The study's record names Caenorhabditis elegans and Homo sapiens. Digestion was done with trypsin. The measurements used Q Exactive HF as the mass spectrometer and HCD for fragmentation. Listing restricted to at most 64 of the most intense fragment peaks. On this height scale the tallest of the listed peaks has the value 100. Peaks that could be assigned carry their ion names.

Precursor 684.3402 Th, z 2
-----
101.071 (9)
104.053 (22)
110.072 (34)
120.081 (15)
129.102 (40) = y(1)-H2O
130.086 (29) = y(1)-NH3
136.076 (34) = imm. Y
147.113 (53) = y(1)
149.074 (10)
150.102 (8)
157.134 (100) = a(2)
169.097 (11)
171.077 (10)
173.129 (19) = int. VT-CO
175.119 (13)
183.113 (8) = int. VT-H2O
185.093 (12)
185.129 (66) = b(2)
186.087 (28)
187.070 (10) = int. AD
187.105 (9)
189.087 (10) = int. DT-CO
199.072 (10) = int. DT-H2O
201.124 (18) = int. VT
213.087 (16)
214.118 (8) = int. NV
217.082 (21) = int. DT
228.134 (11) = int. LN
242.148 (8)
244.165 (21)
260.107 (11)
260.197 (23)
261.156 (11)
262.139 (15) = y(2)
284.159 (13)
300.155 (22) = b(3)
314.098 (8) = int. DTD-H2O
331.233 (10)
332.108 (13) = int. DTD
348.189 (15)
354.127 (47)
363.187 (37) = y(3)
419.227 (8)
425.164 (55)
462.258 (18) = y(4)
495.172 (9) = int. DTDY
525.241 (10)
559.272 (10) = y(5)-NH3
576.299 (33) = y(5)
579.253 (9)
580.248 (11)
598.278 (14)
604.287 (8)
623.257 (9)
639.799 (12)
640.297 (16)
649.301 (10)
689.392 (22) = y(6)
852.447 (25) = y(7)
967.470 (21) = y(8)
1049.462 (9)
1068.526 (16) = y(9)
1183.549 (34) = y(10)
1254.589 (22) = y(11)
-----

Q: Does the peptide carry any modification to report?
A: Negative.

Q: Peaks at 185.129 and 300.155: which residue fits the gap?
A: The gap amounts to 115.026; the matching residue is aspartate (D) at residue mass 115.027.

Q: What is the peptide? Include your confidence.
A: IADTDYLNVTDK
Reliability: confident, 99%
Close rivals: -

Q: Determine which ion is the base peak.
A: Assignment for m/z 157.134: a(2), i.e. the first 2 residues (IA), charge 1+, minus CO.

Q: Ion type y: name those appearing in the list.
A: y1, y2, y3, y4, y5, y6, y7, y8, y9, y10 and y11.

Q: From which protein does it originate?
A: Mitochondrial prohibitin complex protein 2 (phb-2, P50093, Caenorhabditis elegans), residues 281 to 292.